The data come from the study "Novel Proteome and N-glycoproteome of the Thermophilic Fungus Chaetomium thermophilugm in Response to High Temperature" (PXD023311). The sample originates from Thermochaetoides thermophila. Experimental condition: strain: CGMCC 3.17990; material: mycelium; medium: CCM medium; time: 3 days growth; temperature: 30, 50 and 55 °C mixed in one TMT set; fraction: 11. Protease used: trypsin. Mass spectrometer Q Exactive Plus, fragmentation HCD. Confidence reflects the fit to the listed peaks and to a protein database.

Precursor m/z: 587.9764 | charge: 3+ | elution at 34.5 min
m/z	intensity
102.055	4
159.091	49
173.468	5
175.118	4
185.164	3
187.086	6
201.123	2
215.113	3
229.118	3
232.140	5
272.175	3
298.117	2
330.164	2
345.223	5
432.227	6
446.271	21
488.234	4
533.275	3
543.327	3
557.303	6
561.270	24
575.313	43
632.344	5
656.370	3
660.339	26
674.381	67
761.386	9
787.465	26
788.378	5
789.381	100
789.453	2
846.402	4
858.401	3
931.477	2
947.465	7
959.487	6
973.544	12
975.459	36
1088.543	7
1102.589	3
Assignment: [+229.1629]-SDEVEWLVETIGR
How sure: confident, 99%
Modified residues: a TMT 6/10/11-plex tag on the N-terminus; Precursor error: -4.2 ppm; Intensity explained: 91%; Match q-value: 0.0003; Source protein: Aminotransferase-like protein (CTHT_0034100, G0S642); Taxon: Chaetomium thermophilum; Neutral mass: 1760.907 Da; Order not fixed by the main ion series: S1-D2
Annotation: immonium E = 102.055 | immonium W = 159.091 | y1 = 175.118 | EV-CO internal = 201.123 | y2-NH3 = 215.113 | EV internal = 229.118 | y2 = 232.140 | VET internal = 330.164 | y3 = 345.223 | b2 = 432.227 | y4 = 446.271 | a3 = 533.275 | y5-H2O = 557.303 | b3 = 561.270 | y5 = 575.313 | a4 = 632.344 | y6-H2O = 656.370 | b4 = 660.339 | y6 = 674.381 | a5 = 761.386 | y7 = 787.465 | b5 = 789.381 | a6 = 947.465 | y8 = 973.544 | b6 = 975.459 | b7 = 1088.543 | y9 = 1102.589